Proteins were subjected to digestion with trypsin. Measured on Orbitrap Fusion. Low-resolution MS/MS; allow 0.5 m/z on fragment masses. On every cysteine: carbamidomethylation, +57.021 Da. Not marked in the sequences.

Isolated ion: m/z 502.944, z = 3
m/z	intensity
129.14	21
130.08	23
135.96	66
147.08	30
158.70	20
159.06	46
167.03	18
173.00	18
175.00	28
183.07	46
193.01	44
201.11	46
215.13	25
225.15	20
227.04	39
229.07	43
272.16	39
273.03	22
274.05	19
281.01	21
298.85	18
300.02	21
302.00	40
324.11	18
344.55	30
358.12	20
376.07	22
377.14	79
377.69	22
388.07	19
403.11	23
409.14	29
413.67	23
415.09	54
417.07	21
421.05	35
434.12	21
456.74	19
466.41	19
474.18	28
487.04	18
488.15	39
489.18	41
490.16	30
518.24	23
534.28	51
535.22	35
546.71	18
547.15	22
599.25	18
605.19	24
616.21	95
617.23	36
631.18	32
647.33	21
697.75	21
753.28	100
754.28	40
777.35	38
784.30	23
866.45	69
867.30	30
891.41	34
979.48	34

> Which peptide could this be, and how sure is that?
#1 LDWLLLHQANQR (0.99)

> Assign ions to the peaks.
159.06 (imm W); 175.00 (y1); 201.11 (a2); 229.07 (b2); 377.14 (y6^2+); 415.09 (b3); 417.07 (y3); 434.12 (y7^2+); 488.15 (y4); 547.15 (y9^2+); 616.21 (y5); 617.23 (y5 M+1); 697.75 (y11^2+); 753.28 (y6); 754.28 (y6 M+1); 866.45 (y7); 867.30 (y7 M+1); 891.41 (b7); 979.48 (y8)